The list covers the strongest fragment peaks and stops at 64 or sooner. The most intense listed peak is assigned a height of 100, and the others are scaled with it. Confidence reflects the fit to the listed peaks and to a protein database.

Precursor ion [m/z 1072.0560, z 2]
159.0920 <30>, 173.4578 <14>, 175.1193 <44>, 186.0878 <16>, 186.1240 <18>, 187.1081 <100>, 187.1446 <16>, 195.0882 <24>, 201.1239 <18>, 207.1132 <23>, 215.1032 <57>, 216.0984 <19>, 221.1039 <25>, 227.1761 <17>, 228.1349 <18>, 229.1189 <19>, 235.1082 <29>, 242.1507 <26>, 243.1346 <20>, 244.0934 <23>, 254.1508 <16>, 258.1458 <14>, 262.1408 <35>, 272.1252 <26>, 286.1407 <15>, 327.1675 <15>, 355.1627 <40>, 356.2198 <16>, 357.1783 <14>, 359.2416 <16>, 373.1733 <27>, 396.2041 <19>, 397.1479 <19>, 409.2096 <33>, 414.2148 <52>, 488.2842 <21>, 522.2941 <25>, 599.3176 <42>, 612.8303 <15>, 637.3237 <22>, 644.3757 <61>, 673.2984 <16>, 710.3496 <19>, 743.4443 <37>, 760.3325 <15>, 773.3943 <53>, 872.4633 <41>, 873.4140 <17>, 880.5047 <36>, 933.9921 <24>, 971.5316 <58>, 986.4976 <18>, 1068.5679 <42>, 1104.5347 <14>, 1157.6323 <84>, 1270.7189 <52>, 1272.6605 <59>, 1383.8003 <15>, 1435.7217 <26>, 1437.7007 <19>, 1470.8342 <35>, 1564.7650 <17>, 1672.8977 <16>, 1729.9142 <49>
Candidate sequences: {"LYHGSDSLLSVVVGAINNER": 0.90}
Calculated mass: 2142.1069 Da
Bond coverage: 11 of 19
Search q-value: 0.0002
Stretches of unproven order: L1-Y2, S5-D6, S10-V11, G14-E19
Assigned peaks: y1 175.12; y7 773.39; y8 872.46; y9 971.53; y11 1157.63; y12 1270.72; y13 1383.80; y14 1470.83; y16 1672.90; y17 1729.91; y18++ 933.99; b3 414.21; b6 673.30; b7 760.33; b8 873.41; b9 986.50; b3-H2O 396.20; internal-VGA 228.13; internal-GAI 242.15; internal-HGSD 397.15
Probable co-eluting peptide: NGEGPSWGSSLFEDNAEYGFGMHVGVEALR [z=3] - y3 359.24; y4 488.28; y6 644.38; y7 743.44; y8 880.50; y10 1068.57; y12 1272.66; y13 1435.72; y14 1564.77

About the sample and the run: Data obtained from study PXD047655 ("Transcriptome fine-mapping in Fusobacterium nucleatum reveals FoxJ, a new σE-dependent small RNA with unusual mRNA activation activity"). The sample derives from Fusobacterium nucleatum subsp. nucleatum ATCC 23726. Sample details: strain: ATCC 23726; material: cells; genome: NZ_CP028109.1. Protease: trypsin. Recorded with HCD fragmentation (instrument: Orbitrap Fusion).